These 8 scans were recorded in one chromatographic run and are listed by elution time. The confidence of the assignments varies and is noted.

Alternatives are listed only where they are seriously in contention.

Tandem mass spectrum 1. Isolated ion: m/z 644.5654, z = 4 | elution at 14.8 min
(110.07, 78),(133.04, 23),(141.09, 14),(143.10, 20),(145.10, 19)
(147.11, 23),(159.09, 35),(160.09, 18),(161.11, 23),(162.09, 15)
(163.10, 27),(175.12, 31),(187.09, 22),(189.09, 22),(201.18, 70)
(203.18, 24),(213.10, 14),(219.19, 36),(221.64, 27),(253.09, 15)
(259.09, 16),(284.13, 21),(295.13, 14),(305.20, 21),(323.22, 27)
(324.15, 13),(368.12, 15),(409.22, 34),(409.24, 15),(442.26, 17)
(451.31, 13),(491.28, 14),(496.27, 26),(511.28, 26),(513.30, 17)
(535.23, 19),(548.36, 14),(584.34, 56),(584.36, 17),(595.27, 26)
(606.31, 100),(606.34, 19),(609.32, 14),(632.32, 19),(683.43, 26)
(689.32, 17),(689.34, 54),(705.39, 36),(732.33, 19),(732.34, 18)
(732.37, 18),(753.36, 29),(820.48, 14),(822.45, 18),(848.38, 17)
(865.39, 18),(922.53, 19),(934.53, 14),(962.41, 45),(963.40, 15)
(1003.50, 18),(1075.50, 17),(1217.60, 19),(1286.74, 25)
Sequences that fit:
* (+304.21)-HAAVHGGGPEPWLNDHADFSR as its M+1 isotope: weak, 45%
* (+304.21)-HAAVHGGGPEPWLN(+0.98)DHADFSR: weak, 40%
Measured neutral mass: 2574.232 Da (M+1 peak)
Peak assignments, assuming the first: immonium H 110.07, b_3 584.34, immonium W 159.09, y_3 409.22, y_1 175.12, b_1^2+ 221.64, b_8^2+ 496.27, y_6 732.34, b_2 513.30, b_10^2+ 609.32, b_7 934.53, b_5 820.48, PEP internal 324.15

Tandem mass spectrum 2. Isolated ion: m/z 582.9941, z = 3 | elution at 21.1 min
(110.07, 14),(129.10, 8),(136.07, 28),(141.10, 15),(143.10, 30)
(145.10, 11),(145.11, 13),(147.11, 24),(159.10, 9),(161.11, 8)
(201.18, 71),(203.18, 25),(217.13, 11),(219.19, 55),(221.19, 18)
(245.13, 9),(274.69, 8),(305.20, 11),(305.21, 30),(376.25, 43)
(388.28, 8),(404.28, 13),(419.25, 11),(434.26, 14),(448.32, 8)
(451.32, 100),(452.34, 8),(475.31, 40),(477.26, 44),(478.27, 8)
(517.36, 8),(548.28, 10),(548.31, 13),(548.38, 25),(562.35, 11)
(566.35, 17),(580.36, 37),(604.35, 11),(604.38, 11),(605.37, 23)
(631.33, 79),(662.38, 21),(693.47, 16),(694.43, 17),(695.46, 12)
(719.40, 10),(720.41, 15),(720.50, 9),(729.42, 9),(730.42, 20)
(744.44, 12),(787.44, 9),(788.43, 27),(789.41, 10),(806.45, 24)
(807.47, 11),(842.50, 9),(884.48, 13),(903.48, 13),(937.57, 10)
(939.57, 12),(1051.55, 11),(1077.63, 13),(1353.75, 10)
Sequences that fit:
* (+304.21)-GDPGIASLYDK(+304.21) as its M+3 isotope: very strong, 98%
Mods: an iTRAQ 8-plex tag on the N-terminus and an iTRAQ 8-plex tag on K11 | Monoisotopic mass: 1742.9664 Da | Measured neutral mass: 1745.960 Da (M+3 peak)
Peak assignments: y_1 451.32, b_4 631.33, b_2 477.26, whole tag 305.21, immonium Y 136.07, y_2 566.35, b_7-H2O 884.48, y_4 842.50

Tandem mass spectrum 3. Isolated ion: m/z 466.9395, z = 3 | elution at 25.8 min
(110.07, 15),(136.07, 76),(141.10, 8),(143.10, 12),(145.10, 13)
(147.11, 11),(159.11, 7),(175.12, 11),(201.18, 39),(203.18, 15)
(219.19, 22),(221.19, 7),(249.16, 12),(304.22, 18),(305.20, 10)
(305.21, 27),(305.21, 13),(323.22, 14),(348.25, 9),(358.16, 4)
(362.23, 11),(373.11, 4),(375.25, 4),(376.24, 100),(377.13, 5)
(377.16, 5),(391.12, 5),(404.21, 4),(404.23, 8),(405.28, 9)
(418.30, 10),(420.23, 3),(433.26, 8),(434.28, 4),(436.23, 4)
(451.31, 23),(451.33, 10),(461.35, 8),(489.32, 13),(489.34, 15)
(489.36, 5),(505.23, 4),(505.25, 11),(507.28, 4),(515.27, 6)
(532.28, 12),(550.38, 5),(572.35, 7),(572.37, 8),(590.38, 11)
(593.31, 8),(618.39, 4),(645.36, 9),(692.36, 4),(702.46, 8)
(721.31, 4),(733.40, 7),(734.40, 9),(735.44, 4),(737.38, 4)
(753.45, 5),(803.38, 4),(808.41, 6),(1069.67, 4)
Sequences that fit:
* (+304.21)-AITYLQSAAR as its M+1 isotope: very strong, 99%
Mods: an iTRAQ 8-plex tag on the N-terminus | Monoisotopic mass: 1396.7981 Da | Measured neutral mass: 1397.797 Da (M+1 peak)
Peak assignments: b_1 376.24, immonium Y 136.07, b_2 489.34, whole tag 305.21, y_5 532.28, b_3 590.38, y_1 175.12, y_6 645.36, a_1 348.25, b_3-H2O 572.37, y_4 404.23, b_4 753.45, b_4-H2O 735.44

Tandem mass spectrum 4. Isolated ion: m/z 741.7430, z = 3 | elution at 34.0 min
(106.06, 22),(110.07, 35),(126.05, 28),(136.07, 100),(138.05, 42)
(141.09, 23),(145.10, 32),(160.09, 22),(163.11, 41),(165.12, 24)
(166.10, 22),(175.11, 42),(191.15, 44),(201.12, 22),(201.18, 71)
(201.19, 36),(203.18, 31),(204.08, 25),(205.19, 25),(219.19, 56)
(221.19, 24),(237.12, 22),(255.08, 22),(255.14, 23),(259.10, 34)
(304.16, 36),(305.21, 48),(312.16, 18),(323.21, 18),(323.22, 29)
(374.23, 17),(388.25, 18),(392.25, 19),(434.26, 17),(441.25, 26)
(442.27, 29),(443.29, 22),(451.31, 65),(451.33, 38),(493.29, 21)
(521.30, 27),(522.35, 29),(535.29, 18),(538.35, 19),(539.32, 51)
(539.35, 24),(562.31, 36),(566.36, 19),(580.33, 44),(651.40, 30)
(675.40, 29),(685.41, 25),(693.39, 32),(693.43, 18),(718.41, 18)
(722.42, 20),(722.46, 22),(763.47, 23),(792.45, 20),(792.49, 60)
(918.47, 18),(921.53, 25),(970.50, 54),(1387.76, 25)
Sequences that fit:
* (+304.21)-STSLVETYSDIAEAK(+304.21) as its M+1 isotope: moderate, 80%
Measured neutral mass: 2222.207 Da (M+1 peak)
Peak assignments: immonium Y 136.07, b_5 792.49, whole tag 305.21, b_3 580.33, y_3 651.40, b_4-H2O 675.40, b_6 921.53, b_2 493.29, b_1 392.25

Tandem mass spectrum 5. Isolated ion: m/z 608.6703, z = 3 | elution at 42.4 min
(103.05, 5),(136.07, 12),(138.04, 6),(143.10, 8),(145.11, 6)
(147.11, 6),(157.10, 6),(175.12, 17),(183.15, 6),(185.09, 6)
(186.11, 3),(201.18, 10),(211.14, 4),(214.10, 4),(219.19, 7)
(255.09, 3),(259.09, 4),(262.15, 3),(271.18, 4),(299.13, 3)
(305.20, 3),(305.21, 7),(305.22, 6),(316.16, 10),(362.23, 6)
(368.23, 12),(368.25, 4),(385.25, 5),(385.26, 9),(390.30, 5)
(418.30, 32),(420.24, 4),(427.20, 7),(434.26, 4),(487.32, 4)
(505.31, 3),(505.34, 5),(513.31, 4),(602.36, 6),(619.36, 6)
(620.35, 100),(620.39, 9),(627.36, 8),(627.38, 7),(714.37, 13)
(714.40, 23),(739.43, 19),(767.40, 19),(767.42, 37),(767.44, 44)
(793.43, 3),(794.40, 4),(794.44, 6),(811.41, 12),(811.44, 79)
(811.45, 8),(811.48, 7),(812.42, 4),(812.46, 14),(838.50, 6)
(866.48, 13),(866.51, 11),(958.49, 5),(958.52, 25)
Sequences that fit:
* (+304.21)-ISDFVFPSNQPLR: very strong, 99%
Mods: an iTRAQ 8-plex tag on the N-terminus | Monoisotopic mass: 1822.9884 Da | Measured neutral mass: 1822.989 Da
Peak assignments: b_3 620.35, y_7 811.44, b_4 767.42, b_1 418.30, y_8 958.52, y_6 714.40, a_4 739.43, y_1 175.12, b_5 866.48, y_3-NH3 368.23, y_3 385.26, y_5 627.36, b_3-H2O 602.36, a_5 838.50, PL-CO internal 183.15, PS-CO internal 157.10, PS internal 185.09, a_1 390.30, b_2 505.34, PL internal 211.14, y_2-NH3 271.18, b_2-H2O 487.32, y_4 513.31, y_7-H2O 793.43

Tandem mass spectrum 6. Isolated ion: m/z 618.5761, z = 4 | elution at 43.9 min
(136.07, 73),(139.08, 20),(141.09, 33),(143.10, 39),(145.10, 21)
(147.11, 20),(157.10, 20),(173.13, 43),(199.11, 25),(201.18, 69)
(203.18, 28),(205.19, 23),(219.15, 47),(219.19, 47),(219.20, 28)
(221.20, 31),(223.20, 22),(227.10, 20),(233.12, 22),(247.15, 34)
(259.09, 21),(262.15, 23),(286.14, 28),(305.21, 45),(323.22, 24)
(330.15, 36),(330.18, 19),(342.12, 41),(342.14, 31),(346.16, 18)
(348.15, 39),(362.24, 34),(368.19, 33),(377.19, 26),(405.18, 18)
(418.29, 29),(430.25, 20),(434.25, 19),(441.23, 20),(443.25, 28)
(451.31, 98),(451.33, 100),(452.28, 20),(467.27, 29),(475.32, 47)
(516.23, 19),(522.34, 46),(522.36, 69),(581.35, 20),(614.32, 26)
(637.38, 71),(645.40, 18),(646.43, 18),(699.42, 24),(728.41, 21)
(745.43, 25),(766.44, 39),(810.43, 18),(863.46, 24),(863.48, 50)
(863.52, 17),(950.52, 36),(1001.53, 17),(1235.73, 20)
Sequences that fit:
* VFLSLGGAVGPYSLC(+57.02)SPEDAK(+304.21): strong, 90%
Mods: carbamidomethylation on C15 and an iTRAQ 8-plex tag on K21 | Monoisotopic mass: 2470.2721 Da | Measured neutral mass: 2470.275 Da
Peak assignments: y_1 451.33, immonium Y 136.07, y_3 637.38, y_2 522.36, y_5 863.48, a_2 219.15, y_4 766.44, y_6 950.52, b_2 247.15, precursor-NH3^4+ 614.32, b_8 745.43, GPYS internal 405.18

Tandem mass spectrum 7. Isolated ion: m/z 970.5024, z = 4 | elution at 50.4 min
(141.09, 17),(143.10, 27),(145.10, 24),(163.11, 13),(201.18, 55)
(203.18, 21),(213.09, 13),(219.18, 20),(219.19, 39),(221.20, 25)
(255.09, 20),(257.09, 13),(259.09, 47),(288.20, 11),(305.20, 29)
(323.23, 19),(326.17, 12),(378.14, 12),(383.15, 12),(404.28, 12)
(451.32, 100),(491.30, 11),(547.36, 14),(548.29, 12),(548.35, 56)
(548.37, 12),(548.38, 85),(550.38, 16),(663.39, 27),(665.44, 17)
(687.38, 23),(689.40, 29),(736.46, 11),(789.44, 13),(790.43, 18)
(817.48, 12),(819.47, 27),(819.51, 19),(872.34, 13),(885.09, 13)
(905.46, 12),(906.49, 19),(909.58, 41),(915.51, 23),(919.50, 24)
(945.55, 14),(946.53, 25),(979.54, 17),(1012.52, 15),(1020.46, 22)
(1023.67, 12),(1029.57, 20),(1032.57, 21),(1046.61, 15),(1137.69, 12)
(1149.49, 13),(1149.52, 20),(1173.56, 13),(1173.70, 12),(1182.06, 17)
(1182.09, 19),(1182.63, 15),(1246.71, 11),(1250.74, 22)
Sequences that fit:
* (+304.21)-NEELDDEFDDFLGSK(+304.21)PDLELQGVDPK(+304.21) as its M+2 isotope: moderate, 70%
Measured neutral mass: 3877.980 Da (M+2 peak)
Peak assignments: y_1 451.32, y_3 663.39, b_6 1020.46, b_7 1149.52, b_15^2+ 1182.09, b_4 790.43, b_15-NH3^2+ 1173.56, y_2 548.37, b_5 905.46

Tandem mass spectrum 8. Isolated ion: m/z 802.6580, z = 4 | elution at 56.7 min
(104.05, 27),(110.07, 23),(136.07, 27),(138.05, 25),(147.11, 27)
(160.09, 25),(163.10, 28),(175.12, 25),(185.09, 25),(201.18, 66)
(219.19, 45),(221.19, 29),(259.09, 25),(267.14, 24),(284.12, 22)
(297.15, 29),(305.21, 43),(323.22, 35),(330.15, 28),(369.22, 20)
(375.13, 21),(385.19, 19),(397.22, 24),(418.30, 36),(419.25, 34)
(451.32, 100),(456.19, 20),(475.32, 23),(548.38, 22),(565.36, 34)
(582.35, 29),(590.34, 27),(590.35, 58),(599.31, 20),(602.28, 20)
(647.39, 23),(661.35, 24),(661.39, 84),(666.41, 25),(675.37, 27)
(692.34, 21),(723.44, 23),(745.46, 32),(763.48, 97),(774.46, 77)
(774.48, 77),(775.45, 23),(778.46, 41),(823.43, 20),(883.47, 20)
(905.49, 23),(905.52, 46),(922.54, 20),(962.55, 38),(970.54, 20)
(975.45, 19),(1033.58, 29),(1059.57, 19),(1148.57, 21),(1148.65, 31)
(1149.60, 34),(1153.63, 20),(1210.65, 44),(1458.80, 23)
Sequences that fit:
* (+304.21)-LGN(+0.98)ALMQDPSMSAMLESFTNPTNK(+304.21) as its M+1 isotope: moderate, 80%
* (+304.21)-LGN(+0.98)ALMQDPSMSAMLESFTN(+0.98)PTNK(+304.21): very weak, 10%
Measured neutral mass: 3206.603 Da (M+1 peak)
Peak assignments, assuming the first: y_1 451.32, y_4 763.48, b_4 661.39, b_5 774.46, b_3 590.35, b_6 905.52, whole tag 305.21, b_1 418.30, y_2 565.36, y_4-H2O 745.46, b_7 1033.58, immonium M 104.05, y_3 666.41, b_2 475.32, b_8 1148.57, MQD internal 375.13

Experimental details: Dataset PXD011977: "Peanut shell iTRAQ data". The material is from Arachis hypogaea. Sample details: run type: fraction series; material: shell; extract: high-pH reversed-phase peptide fraction; itraq channels: mixed treatment conditions. Enzyme used for proteolysis: trypsin. Analysis was carried out on TripleTOF 5600.